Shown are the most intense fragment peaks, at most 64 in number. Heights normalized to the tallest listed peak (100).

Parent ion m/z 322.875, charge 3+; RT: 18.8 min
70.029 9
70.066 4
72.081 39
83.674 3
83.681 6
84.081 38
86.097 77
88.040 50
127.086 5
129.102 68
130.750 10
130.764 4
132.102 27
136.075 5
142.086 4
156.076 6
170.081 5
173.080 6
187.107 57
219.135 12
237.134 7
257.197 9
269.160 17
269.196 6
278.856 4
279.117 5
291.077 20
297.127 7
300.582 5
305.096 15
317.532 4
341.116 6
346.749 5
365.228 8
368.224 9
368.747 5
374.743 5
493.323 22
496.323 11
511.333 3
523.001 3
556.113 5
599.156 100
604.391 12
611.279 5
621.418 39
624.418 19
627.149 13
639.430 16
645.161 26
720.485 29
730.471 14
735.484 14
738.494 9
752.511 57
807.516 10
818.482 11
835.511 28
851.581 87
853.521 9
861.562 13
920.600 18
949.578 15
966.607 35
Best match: DVKKKVHL (high)
Molecular formula: C44H79N13O11
Theoretical neutral mass: 965.6022 Da
Matched intensity: 52%
Bonds covered: 6 of 7
From protein: DNA primase small subunit (PRIM1, P49642)
Residues: 197-204
Species: Homo sapiens
Observed mass: 965.603 Da
Order not shown by the fragments: K5-V6
Explained peaks: 72.081 Imm-V, 84.081 Imm-K-NH3, 86.097 Imm-L/I, 88.040 a1, 132.102 y1, 187.107 a2, 237.134 VH internal, 257.197 KK internal, 269.160 y2, 365.228 KVH internal, 493.323 KKVH internal, 496.323 y4, 624.418 y5, 735.484 y6-NH3, 752.511 y6, 807.516 a7, 818.482 b7-NH3, 835.511 b7, 851.581 y7, 966.607 precursor

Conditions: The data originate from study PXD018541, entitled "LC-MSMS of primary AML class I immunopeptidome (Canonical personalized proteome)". The sample comes from Homo sapiens. Experimental condition: material: leukemic blasts; clinical group: acute myeloid leukemia; extract: MHC class I peptides. The peptides were not produced by a protease digestion step. The measurements were made on Q Exactive HF.